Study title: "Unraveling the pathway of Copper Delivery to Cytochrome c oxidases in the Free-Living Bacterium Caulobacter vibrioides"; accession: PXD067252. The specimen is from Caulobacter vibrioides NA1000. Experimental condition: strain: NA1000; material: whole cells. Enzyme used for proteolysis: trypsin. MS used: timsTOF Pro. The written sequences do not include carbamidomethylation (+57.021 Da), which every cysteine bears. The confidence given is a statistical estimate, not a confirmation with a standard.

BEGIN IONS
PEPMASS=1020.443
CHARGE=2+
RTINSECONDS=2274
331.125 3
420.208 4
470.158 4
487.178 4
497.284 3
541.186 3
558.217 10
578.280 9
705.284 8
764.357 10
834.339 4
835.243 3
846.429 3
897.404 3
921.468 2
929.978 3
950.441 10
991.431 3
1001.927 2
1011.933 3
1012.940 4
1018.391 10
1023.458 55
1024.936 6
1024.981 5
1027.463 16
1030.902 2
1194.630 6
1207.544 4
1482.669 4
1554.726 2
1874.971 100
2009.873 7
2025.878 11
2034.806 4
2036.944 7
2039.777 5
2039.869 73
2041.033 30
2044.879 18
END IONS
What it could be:
1) GDDAQAFEGQAWWGTDASK (prob. 90%)
Chemical formula: C89H122N24O32
Calculated mass: 2038.8657 Da
Share of listed intensity explained: 32%
Bonds covered: 8 of 18
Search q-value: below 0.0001
From protein: Copper resistance protein B (CCNA_01016, A0A0H3C699)
Residues whose order the peaks leave open: G1-Q5, G9-A11, G14-T15, D16-K19
Identified fragments:
y4: 420.208
b5-NH3: 470.158
b5: 487.178
b6-NH3: 541.186
b6: 558.217
y6: 578.280
b7: 705.284
y7: 764.357
b8: 834.339
y8: 950.441
prec-NH3++: 1011.933
y13: 1482.669
prec: 2039.869